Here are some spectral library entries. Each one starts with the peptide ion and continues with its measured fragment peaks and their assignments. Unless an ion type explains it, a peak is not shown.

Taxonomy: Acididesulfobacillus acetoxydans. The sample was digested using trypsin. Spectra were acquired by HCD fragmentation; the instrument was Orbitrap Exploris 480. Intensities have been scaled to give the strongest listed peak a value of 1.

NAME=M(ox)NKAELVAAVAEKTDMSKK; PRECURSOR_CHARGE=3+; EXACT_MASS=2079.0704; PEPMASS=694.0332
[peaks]
m/z 129.10; ab 0.306; label y1-H2O
m/z 147.11; ab 0.095; label y1
m/z 242.15; ab 0.061; label int. VAA
m/z 341.22; ab 0.192; label int. VAAV
m/z 672.70; ab 0.127; label prec-CH4SO^3
m/z 688.03; ab 0.059; label prec-H2O^3
m/z 703.35; ab 0.073; label b6
m/z 709.36; ab 0.073; label y6
m/z 810.45; ab 0.056; label y15^2
m/z 837.46; ab 0.096; label y7
m/z 845.95; ab 0.088; label y16^2
m/z 846.46; ab 0.106; label y16^2 isotope
m/z 910.00; ab 0.217; label y17^2
m/z 944.49; ab 0.084; label b9
m/z 966.49; ab 0.061; label y8
m/z 967.49; ab 0.061; label b18^2
m/z 1019.52; ab 1.000; label y9-H2O
m/z 1037.54; ab 0.127; label y9
Certainty: 99%

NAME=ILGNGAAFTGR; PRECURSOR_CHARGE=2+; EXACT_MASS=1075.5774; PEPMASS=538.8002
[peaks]
m/z 143.12; ab 0.066; label int. LG-CO
m/z 171.11; ab 0.038; label int. LG
m/z 172.07; ab 0.020; label int. GN
m/z 175.12; ab 0.059; label y1
m/z 199.18; ab 0.467; label a2
m/z 227.18; ab 0.176; label b2
m/z 232.14; ab 0.040; label y2
m/z 284.20; ab 0.023; label b3
m/z 285.16; ab 0.015; label int. LGN
m/z 316.16; ab 0.013; label y3-NH3
m/z 333.19; ab 0.042; label y3
m/z 438.24; ab 0.016; label b5-NH3
m/z 473.25; ab 0.018; label y10-H2O^2
m/z 473.75; ab 0.024; label y10-NH3^2
m/z 480.26; ab 0.101; label y4
m/z 482.26; ab 0.018; label y10^2
m/z 530.28; ab 0.024; label prec-NH3^2
m/z 551.30; ab 0.205; label y5
m/z 622.34; ab 0.082; label y6
m/z 679.36; ab 0.210; label y7
m/z 776.37; ab 0.019; label y8-NH3
m/z 793.40; ab 0.124; label y8
m/z 832.41; ab 0.027; label y9-H2O
m/z 833.40; ab 0.130; label y9-NH3
m/z 850.42; ab 1.000; label y9
m/z 946.48; ab 0.040; label y10-NH3
m/z 963.50; ab 0.175; label y10
Certainty: 99%

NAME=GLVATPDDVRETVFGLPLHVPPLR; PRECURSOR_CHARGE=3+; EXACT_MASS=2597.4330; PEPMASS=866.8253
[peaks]
m/z 110.07; ab 0.098; label imm H
m/z 120.08; ab 0.074; label imm F
m/z 143.12; ab 0.239; label a2
m/z 171.11; ab 0.283; label b2
m/z 175.12; ab 0.110; label y1
m/z 270.18; ab 0.320; label b3
m/z 272.16; ab 0.069; label int. VAT
m/z 341.22; ab 0.137; label b4
m/z 359.72; ab 0.107; label y6^2
m/z 424.26; ab 0.065; label b5-H2O
m/z 442.27; ab 0.137; label b5
m/z 464.79; ab 0.255; label y8^2
m/z 482.31; ab 0.512; label y4
m/z 581.38; ab 0.123; label y5
m/z 718.44; ab 0.114; label y6
m/z 810.12; ab 0.176; label y22^3
m/z 814.49; ab 0.067; label y7-NH3
m/z 860.82; ab 0.084; label prec-H2O^3
m/z 861.14; ab 0.272; label prec-NH3^3
m/z 915.54; ab 0.241; label y16^2
m/z 928.58; ab 0.467; label y8
m/z 973.06; ab 0.108; label y17^2
m/z 1009.54; ab 0.110; label b19^2
m/z 1059.07; ab 0.103; label b20^2
m/z 1070.60; ab 0.097; label y19-NH3^2
m/z 1079.10; ab 1.000; label y19^2
m/z 1107.61; ab 0.078; label b21^2
m/z 1129.64; ab 0.335; label y20^2
m/z 1156.15; ab 0.068; label y21-H2O^2
m/z 1156.64; ab 0.084; label y21-NH3^2
m/z 1165.14; ab 0.612; label y21^2
m/z 1214.68; ab 0.155; label y22^2
m/z 1670.88; ab 0.072; label b16
Certainty: 99%

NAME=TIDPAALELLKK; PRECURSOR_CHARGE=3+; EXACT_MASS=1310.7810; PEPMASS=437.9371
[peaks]
m/z 102.06; ab 0.029; label imm E
m/z 129.10; ab 0.186; label y1-H2O
m/z 130.09; ab 0.036; label y1-NH3
m/z 141.10; ab 0.061; label int. PA-CO
m/z 147.11; ab 0.073; label y1
m/z 169.10; ab 0.088; label int. PA
m/z 185.09; ab 0.145; label int. DP-CO
m/z 187.15; ab 1.000; label a2
m/z 197.13; ab 0.019; label b2-H2O
m/z 201.12; ab 0.021; label int. ID-CO
m/z 213.09; ab 0.120; label int. DP
m/z 215.14; ab 0.115; label b2
m/z 229.12; ab 0.018; label int. ID
m/z 240.14; ab 0.052; label int. PAA
m/z 242.19; ab 0.031; label int. LK
m/z 243.14; ab 0.033; label int. LE
m/z 257.20; ab 0.016; label y2-H2O
m/z 275.21; ab 0.081; label y2
m/z 284.13; ab 0.184; label int. DPA
m/z 306.71; ab 0.019; label y5-H2O^2
m/z 328.22; ab 0.015; label y9^3
m/z 330.17; ab 0.041; label b3
m/z 353.22; ab 0.016; label int. PAAL
m/z 355.16; ab 0.107; label int. DPAA
m/z 356.22; ab 0.039; label int. LEL
m/z 372.26; ab 0.015; label y6^2
m/z 385.21; ab 0.014; label int. AALE
m/z 388.29; ab 0.051; label y3
m/z 427.26; ab 0.024; label int. ALEL
m/z 443.29; ab 0.034; label y8^2
m/z 482.26; ab 0.026; label int. PAALE
m/z 482.82; ab 0.020; label y9-H2O^2
m/z 491.82; ab 0.418; label y9^2
m/z 501.38; ab 0.092; label y4
m/z 540.82; ab 0.016; label y10-NH3^2
m/z 549.33; ab 0.163; label y10^2
m/z 551.29; ab 0.022; label b6-H2O
m/z 569.30; ab 0.050; label b6
m/z 595.35; ab 0.034; label int. PAALEL
m/z 630.42; ab 0.157; label y5
m/z 743.51; ab 0.168; label y6
m/z 814.54; ab 0.253; label y7
m/z 885.58; ab 0.189; label y8
Certainty: 99%

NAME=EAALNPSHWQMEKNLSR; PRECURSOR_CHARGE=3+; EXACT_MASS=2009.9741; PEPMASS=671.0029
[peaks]
m/z 102.06; ab 0.124; label a1
m/z 110.07; ab 0.216; label imm H
m/z 173.09; ab 0.220; label a2
m/z 175.12; ab 0.265; label y1
m/z 201.09; ab 0.175; label b2
m/z 272.13; ab 0.105; label b3
m/z 367.20; ab 0.089; label b4-H2O
m/z 664.84; ab 0.288; label y10^2
m/z 665.01; ab 0.180; label prec-H2O^3
m/z 756.88; ab 1.000; label y12^2
m/z 804.90; ab 0.121; label y13-H2O^2
m/z 805.40; ab 0.195; label y13-H2O^2 isotope
m/z 813.89; ab 0.333; label y13^2
m/z 814.40; ab 0.449; label y13^2 isotope
m/z 877.45; ab 0.193; label y7
m/z 905.96; ab 0.318; label y15^2
m/z 1005.51; ab 0.154; label y8
m/z 1191.61; ab 0.159; label y9
Certainty: 99%